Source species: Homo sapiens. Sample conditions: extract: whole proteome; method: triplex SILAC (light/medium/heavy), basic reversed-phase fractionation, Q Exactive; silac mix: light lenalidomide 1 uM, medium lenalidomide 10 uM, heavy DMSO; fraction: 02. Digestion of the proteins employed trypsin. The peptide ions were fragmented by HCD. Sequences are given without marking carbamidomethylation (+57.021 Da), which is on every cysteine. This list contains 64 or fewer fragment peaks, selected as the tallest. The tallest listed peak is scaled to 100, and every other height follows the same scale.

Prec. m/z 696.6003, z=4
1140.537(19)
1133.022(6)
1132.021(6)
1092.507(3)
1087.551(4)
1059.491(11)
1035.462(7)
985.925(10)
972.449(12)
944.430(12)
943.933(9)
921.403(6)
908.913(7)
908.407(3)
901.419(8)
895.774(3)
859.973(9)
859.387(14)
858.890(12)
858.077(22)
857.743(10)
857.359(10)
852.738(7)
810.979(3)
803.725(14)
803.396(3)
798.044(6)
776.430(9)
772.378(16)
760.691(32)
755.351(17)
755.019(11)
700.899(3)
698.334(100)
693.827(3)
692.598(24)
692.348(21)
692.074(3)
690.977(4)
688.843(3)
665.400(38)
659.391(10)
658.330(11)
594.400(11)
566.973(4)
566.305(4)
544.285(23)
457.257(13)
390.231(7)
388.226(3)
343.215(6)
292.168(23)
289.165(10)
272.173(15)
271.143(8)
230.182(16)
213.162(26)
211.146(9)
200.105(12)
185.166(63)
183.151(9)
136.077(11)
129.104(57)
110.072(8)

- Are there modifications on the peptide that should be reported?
  The answer is no.

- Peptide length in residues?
  The peptide has 24 residues.

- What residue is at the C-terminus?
  Arginine (R)

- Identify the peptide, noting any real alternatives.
  VIYKPIVEKENNCHSAENNSNAPR
Assignment confidence: 0.99

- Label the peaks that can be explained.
  m/z 272.173: y2
m/z 343.215: y3
m/z 457.257: y4
m/z 544.285: y5
m/z 658.330: y6
m/z 772.378: y7
m/z 901.419: y8
m/z 972.449: y9
m/z 1059.491: y10
m/z 857.359: y15++
m/z 921.403: y16++
m/z 985.925: y17++
m/z 1035.462: y18++
m/z 1140.537: y20++
m/z 760.691: y20+++
m/z 803.396: y21+++
m/z 857.743: y22+++
m/z 213.162: b2
m/z 755.351: y7-NH3
m/z 1132.021: y20-NH3++
m/z 185.166: a2
m/z 692.348: parent-NH3++++
m/z 183.151: PI-CO internal
m/z 211.146: PI internal
m/z 292.168: YK internal
m/z 110.072: immonium H
m/z 136.077: immonium Y
m/z 692.598: parent-NH3++++ isotope
m/z 858.077: y22+++ isotope

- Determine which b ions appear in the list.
  b2.

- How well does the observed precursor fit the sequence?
  Theoretical m/z 696.5937; mass error +9.5 ppm.